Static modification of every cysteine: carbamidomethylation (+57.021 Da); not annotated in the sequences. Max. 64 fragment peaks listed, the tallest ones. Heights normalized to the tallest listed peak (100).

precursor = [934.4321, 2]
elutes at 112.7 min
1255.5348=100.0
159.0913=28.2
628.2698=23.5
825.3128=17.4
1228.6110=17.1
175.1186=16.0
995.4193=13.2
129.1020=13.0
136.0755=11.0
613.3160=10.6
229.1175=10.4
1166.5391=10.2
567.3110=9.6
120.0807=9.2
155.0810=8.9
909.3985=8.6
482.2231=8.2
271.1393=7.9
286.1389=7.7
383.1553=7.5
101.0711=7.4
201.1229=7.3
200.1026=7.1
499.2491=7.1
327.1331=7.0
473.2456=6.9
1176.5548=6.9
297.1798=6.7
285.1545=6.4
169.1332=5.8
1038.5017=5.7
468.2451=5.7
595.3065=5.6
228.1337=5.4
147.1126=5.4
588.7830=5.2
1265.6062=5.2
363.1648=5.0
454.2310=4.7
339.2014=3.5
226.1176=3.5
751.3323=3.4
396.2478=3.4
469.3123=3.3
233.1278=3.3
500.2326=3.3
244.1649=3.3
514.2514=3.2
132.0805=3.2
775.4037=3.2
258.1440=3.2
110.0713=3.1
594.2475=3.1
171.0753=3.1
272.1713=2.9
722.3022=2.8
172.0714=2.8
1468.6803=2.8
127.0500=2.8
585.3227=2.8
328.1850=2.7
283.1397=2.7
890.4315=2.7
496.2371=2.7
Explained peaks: {"y1+ +R": 175.1186, "y5+": 594.2475, "y7+ +CA": 825.3128, "y9+ +GL": 995.4193, "y11+ +PY": 1255.5348, "y11++": 628.2698, "b2+ +LD": 229.1175, "b3+ +V": 328.1850, "b5+ +N(deam)G": 500.2326, "b6+ +L": 613.3160, "b5-H2O+": 482.2231, "b6-H2O+": 595.3065, "a2+": 201.1229, "a6+": 585.3227, "internal N(deam)GL": 286.1389, "immonium Y": 136.0755}
Sequence: LDVN(deam)GLPYGLCAGCMAR (98%)
Chemical formula: C78H126N22O25S3
Theoretical neutral mass: 1866.8427 Da
Bonds covered: 8 of 16
Species: Homo sapiens
Neutral mass: 1866.850 Da
Residues whose order the peaks leave open: L1-D2, N4-G5, P7-Y8, G9-L10, C11-A12, G13-A16

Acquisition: Sample organism: Homo sapiens. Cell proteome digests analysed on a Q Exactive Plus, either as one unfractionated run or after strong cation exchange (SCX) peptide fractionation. Recorded for this sample: method: strong cation exchange fractionation; extract: strong cation exchange peptide fraction; fraction: SCX fraction 4. Proteins were cut into peptides with trypsin. Precursors were fragmented using HCD.